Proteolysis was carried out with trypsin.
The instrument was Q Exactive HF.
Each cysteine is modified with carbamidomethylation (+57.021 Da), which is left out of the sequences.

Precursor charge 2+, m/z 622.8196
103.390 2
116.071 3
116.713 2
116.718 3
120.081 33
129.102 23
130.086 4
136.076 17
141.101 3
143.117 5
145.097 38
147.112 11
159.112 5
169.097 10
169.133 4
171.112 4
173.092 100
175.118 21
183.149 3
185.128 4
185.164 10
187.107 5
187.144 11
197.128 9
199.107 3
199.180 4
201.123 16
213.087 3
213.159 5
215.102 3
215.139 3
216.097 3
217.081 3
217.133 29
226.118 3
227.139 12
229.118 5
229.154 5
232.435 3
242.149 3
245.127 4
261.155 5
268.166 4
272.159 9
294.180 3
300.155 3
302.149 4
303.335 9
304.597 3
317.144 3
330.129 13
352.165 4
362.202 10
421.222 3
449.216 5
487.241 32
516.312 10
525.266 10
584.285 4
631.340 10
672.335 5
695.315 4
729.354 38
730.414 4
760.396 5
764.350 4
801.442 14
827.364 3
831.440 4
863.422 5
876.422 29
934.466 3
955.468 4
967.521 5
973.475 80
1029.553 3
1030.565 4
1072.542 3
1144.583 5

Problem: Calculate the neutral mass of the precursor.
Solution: 1243.625 Da, obtained as 2 × (m/z − 1.00728).

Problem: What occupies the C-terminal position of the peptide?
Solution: Residue: lysine (K).

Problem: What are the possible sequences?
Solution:
1) TAVPFGFYTNK (confidence 0.99)

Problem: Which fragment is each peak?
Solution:
* 120.081 = F immonium
* 129.102 = y1-H2O
* 130.086 = y1-NH3
* 136.076 = Y immonium
* 143.117 = int. AV-CO
* 145.097 = a2
* 147.112 = y1
* 169.133 = int. VP-CO
* 171.112 = int. AV
* 173.092 = b2
* 197.128 = int. VP
* 216.097 = int. TN
* 217.133 = int. PF-CO
* 245.127 = int. PF
* 261.155 = y2
* 268.166 = int. AVP
* 272.159 = b3
* 302.149 = int. PFG
* 352.165 = int. FGF
* 362.202 = y3
* 449.216 = int. PFGF
* 487.241 = y8 2+
* 525.266 = y4
* 672.335 = y5
* 729.354 = y6
* 876.422 = y7
* 955.468 = y8-H2O
* 973.475 = y8
* 1072.542 = y9

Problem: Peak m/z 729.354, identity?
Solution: That peak, m/z 729.354, is y6: the last 6 residues (GFYTNK), charge 1+.

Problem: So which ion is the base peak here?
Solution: What appears at m/z 173.092 is b2, namely the first 2 residues (TA), charge 1+.